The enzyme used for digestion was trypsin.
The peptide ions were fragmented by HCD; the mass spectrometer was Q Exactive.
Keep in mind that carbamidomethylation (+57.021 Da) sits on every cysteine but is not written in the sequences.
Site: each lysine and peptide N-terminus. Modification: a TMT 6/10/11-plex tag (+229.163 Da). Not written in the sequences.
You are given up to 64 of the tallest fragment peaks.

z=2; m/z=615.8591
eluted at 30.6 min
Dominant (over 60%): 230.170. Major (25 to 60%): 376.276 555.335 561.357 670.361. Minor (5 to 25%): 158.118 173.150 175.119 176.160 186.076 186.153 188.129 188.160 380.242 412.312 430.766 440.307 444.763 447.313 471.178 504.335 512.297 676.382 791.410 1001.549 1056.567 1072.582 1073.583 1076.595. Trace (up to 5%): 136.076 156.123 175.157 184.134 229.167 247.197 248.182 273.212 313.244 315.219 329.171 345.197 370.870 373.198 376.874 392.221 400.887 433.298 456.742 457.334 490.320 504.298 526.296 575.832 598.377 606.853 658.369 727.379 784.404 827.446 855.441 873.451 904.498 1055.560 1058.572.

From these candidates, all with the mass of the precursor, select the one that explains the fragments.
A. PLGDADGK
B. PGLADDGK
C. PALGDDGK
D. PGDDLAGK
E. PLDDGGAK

E (PLDDGGAK).

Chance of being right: 99%
Fragment annotation:
y1: 376.28
y2: 447.31
y3: 504.34
y4: 561.36
y5: 676.38
y6: 791.41
y7: 904.50
b2: 440.31
b3: 555.34
b4: 670.36
b5: 727.38
b6: 784.40
b7: 855.44
y5-H2O: 658.37
a2: 412.31
a7: 827.45
p-H2O^2: 606.85
intact tag: 230.17